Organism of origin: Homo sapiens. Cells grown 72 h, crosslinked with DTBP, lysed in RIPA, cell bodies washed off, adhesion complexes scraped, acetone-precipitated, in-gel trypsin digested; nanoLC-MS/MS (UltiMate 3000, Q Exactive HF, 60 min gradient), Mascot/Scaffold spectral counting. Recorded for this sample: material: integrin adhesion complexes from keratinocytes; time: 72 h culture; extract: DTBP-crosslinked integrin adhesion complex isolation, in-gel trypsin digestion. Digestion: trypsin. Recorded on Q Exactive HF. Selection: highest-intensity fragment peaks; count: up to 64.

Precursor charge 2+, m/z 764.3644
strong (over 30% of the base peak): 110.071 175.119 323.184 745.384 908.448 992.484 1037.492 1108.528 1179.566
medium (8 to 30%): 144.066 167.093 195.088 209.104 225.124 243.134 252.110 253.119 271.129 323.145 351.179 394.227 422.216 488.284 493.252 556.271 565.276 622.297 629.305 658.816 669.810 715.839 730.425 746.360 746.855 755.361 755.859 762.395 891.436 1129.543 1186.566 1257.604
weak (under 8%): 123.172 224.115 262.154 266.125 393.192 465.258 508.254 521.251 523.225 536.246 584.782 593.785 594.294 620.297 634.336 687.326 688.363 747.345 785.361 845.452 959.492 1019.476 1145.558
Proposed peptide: (ac)-EVAGHTEQLQMSR (prob. 65%)
Assigned peaks: 110.071 = immonium H, 144.066 = a1, 175.119 = y1, 243.134 = a2, 253.119 = b2-H2O, 262.154 = y2, 266.125 = int AGH, 271.129 = b2, 393.192 = y3, 508.254 = a5, 521.251 = y4, 536.246 = b5, 556.271 = y9-H2O++, 565.276 = y9++, 584.782 = y10-H2O++, 593.785 = y10++, 620.297 = y11-H2O++, 629.305 = y11++, 634.336 = y5, 755.361 = prec-H2O++, 755.859 = prec-NH3++, 762.395 = y6, 891.436 = y7, 992.484 = y8, 1129.543 = y9, 1186.566 = y10, 1257.604 = y11